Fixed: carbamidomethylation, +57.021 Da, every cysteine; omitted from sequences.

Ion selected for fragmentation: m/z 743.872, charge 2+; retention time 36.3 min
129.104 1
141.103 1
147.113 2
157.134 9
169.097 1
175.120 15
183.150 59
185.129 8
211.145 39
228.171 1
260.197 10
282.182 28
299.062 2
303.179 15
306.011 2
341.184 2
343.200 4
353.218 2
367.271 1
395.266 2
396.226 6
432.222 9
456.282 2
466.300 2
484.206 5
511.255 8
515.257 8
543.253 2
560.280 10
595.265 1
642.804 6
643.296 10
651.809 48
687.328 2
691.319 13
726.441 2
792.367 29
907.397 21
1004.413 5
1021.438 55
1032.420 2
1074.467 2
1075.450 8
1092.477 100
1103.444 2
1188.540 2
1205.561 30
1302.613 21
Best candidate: LAPLANDTMQEQR (confident)
Calculated monoisotopic mass: 1485.7246 Da | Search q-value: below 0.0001 | From protein: Peptidoglycan-binding protein, hypothetical (BruAb1_0779, Q57DY7) | Order taken from the database: none
Peak assignments:
129.104 1 unassigned
141.103 1 internal AP-28
147.113 2 unassigned
157.134 9 a2
169.097 1 internal AP
175.120 15 y1
183.150 59 internal PL-28
185.129 8 b2
211.145 39 internal PL
228.171 1 unassigned
260.197 10 unassigned
282.182 28 b3
299.062 2 unassigned
303.179 15 y2
306.011 2 unassigned
341.184 2 unassigned
343.200 4 unassigned
353.218 2 internal APLA
367.271 1 a4
395.266 2 b4
396.226 6 internal PLAN
432.222 9 y3
456.282 2 unassigned
466.300 2 b5
484.206 5 unassigned
511.255 8 internal PLAND
515.257 8 unassigned
543.253 2 y4-17
560.280 10 y4
595.265 1 unassigned
642.804 6 y11-18^2
643.296 10 y11-17^2
651.809 48 y11^2
687.328 2 y12^2
691.319 13 y5
726.441 2 unassigned
792.367 29 y6
907.397 21 y7
1004.413 5 y8-17
1021.438 55 y8
1032.420 2 unassigned
1074.467 2 y9-18
1075.450 8 y9-17
1092.477 100 y9
1103.444 2 unassigned
1188.540 2 y10-17
1205.561 30 y10
1302.613 21 y11

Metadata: Sample: Brucella abortus. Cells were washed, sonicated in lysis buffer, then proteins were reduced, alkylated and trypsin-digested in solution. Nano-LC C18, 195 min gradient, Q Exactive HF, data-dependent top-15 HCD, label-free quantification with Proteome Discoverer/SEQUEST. Recorded for this sample: strain: 104-M; material: cells. The digestion used trypsin.